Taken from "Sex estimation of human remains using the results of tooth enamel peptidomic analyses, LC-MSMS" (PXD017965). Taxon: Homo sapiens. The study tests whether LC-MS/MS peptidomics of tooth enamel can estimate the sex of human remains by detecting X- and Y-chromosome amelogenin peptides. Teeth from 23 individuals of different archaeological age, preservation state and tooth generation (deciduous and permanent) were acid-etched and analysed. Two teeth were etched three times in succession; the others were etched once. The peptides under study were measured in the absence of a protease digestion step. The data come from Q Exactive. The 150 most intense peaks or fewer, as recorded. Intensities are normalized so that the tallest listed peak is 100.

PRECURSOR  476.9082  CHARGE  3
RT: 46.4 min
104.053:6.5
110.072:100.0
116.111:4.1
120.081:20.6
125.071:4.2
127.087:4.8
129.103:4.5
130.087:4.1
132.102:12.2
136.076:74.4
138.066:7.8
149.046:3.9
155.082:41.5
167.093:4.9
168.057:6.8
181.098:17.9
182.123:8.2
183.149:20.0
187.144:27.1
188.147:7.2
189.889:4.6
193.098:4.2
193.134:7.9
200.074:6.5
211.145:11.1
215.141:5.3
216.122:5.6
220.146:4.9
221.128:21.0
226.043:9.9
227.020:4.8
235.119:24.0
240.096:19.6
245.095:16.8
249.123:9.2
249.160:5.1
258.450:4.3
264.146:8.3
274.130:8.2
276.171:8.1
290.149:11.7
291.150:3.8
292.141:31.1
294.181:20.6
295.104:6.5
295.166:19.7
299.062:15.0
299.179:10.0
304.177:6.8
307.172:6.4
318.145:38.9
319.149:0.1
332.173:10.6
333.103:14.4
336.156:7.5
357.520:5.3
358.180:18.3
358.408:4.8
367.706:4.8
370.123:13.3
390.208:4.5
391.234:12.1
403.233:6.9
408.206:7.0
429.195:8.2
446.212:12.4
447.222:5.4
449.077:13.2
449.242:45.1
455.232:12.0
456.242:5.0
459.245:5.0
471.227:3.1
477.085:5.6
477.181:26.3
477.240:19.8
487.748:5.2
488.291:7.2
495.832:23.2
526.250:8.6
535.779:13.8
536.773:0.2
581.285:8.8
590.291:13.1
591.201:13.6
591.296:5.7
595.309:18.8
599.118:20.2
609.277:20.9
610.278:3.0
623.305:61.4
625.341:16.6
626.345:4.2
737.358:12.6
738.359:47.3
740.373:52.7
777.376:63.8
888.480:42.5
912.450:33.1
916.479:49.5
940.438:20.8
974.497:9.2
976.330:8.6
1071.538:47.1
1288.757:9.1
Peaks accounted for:
- 132.10: y1
- 295.17: y2
- 449.24: y4
- 740.37: y7
- 487.75: y9²⁺
- 1071.54: y10
- 245.10: b2
- 358.18: b3
- 455.23: b4
- 181.10: b2-CH4SO
- 294.18: b3-CH4SO
- 391.23: b4-CH4SO
- 488.29: b5-CH4SO
- 916.48: b9-CH4SO
- 292.14: HPG internal
- 318.15: PGY internal
- 332.17: PPH internal
- 446.21: PGHPG internal
- 526.25: PHPGH internal
- 609.28: PGHPGY internal
- 623.31: PPHPGH internal
- 104.05: immonium M
- 110.07: immonium H
- 136.08: immonium Y
- 319.15: PGY internal iso1
- 610.28: PGHPGY internal iso1
ID: M[+15.9949]PLPPHPGHPGYI
Probability correct: 0.99
Chemical formula: C67H97N17O16S; Monoisotopic mass: 1427.7020 Da; Error: +0.5 ppm; Matched intensity: 43%; Cleavages seen: 7 of 12; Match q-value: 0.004; Residues whose order the peaks leave open: M1-P2, P5-H6, P7-H9, P10-G11